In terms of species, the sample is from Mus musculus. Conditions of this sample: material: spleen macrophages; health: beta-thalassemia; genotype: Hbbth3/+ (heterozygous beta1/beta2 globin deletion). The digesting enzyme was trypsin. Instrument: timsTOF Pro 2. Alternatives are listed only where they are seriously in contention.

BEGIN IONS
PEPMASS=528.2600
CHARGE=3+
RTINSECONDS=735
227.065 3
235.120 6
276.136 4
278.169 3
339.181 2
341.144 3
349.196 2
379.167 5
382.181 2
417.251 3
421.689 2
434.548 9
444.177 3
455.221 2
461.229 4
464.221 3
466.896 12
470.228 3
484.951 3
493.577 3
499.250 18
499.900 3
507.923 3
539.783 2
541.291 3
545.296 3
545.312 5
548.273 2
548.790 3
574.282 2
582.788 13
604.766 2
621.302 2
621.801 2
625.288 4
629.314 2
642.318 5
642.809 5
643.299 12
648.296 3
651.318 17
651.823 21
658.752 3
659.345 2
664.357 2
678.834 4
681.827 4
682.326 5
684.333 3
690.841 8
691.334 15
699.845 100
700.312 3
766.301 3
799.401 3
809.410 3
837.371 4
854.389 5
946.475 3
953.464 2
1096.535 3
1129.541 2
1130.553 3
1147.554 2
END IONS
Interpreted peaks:
y3	417.251
y4	545.312
y9^2	582.788
y10^2	651.318
y10^3	434.548
y11^2	699.845
y11^3	466.896
y12^3	499.250
y5-H2O	642.318
y5-NH3	643.299
y6-NH3	799.401
y7-NH3	946.475
y9-NH3	1147.554
y9-NH3^2	574.282
y10-NH3^2	642.809
y11-H2O^2	690.841
y11-NH3^2	691.334
internal PH	235.120
y10^2+i	651.823
Candidate peptides:
- SPPHSNFRDQLER - highly likely, 90%
Modified residues: none | Formula: C67H103N23O22 | Calculated mass: 1581.7648 Da | Backbone bonds with an ion: 6 of 12 | Neutral mass: 1581.758 Da | Order taken from the database: S5-D9, L11-R13